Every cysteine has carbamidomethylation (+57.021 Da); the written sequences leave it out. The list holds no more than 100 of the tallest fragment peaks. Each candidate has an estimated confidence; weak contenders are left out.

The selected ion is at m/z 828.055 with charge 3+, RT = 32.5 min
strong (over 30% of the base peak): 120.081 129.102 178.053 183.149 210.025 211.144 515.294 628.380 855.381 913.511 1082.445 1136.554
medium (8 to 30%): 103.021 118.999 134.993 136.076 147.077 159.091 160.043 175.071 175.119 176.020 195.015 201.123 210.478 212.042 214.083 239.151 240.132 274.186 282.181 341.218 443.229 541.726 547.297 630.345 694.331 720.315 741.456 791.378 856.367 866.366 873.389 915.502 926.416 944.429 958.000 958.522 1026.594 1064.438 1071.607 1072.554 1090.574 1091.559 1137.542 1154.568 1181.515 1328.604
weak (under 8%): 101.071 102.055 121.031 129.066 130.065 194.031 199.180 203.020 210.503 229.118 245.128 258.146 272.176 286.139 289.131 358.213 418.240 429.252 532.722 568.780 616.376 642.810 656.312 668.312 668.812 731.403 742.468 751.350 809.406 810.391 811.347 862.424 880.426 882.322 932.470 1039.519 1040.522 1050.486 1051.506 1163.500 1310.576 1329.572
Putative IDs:
- LSCKDFDSEVFPIAYM[+31.9898]SWVR (80%)
- LSCKDFDSEVFPIAYMSW[+31.9898]VR (10%)
The fragments leave the site open.
Protein match: Immunoglobulin heavy variable V15-2 (Ighv15-2, A0A0A6YX72) | Species: Mus musculus
Interpreted peaks, taking the likeliest candidate:
175.119	y1 +R
274.186	y2 +V
547.297	y4 +SW
873.389	y6 +YM[+31.9898]
944.429	y7 +A
1154.568	y9 +PI
201.123	b2 +LS
245.128	b4(2+) +CK
751.350	b6 +DF
866.366	b7 +D
1082.445	b9 +SE
541.726	b9(2+)
1181.515	b10 +V
855.381	y6-18
856.367	y6-17
926.416	y7-18
1136.554	y9-18
1137.542	y9-17
568.780	y9-18(2+)
642.810	y10-17(2+)
1064.438	b9-18
532.722	b9-18(2+)
1163.500	b10-18
1310.576	b11-18
282.181	int(PIA)
358.213	int(FPI)
429.252	int(FPIA)
102.055	immonium E
120.081	immonium F
136.076	immonium Y
159.091	immonium W

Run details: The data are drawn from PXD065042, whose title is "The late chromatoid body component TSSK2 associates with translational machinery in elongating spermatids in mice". Sample species: Mus musculus. Experimental condition: strain: C57BL/6; material: testis lysate; treatment: anti-TSSK2 immunoprecipitation; extract: co-immunoprecipitation on Protein G beads. Cleaved with trypsin. Acquisition: HCD on Q Exactive HF.